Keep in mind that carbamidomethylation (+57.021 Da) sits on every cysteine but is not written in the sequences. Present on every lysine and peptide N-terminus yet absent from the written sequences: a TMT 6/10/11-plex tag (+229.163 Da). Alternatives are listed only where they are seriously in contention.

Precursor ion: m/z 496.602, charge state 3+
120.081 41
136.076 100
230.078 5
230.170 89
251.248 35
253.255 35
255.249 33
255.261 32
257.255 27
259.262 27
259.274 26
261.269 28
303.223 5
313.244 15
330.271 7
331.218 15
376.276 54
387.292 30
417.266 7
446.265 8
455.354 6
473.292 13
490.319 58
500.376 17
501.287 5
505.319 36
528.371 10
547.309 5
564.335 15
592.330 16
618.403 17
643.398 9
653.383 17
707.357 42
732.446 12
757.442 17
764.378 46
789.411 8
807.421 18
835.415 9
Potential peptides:
* TNFDGAYNK (very strong)
Monoisotopic mass: 1486.7822 Da | Cleavages seen: 7 of 8 | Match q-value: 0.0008 | Measured neutral mass: 1486.784 Da | Residues the ladder does not order: N2-F3
Ion assignments:
120.081 41 immonium F
136.076 100 immonium Y
230.078 5 none
230.170 89 cleaved tag
251.248 35 none
253.255 35 none
255.249 33 none
255.261 32 none
257.255 27 none
259.262 27 none
259.274 26 none
261.269 28 none
303.223 5 a1
313.244 15 none
330.271 7 none
331.218 15 b1
376.276 54 y1
387.292 30 none
417.266 7 a2
446.265 8 none
455.354 6 none
473.292 13 y2-NH3
490.319 58 y2
500.376 17 none
501.287 5 none
505.319 36 none
528.371 10 none
547.309 5 none
564.335 15 a3
592.330 16 b3
618.403 17 none
643.398 9 none
653.383 17 y3
707.357 42 b4
732.446 12 none
757.442 17 none
764.378 46 b5
789.411 8 none
807.421 18 a6
835.415 9 b6

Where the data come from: Sample: Mytilus galloprovincialis. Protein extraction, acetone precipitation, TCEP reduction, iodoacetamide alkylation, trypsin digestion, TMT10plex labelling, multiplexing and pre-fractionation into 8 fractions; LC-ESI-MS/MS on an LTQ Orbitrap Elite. Experimental condition: material: oocytes; multiplexed conditions: seawater control, DMSO 1.5 M, ethylene glycol 1.5 M, each cryoprotectant with flash freezing or monitored slow freezing; fraction: 4. The digesting enzyme was trypsin. Source instrument: LTQ Orbitrap Elite.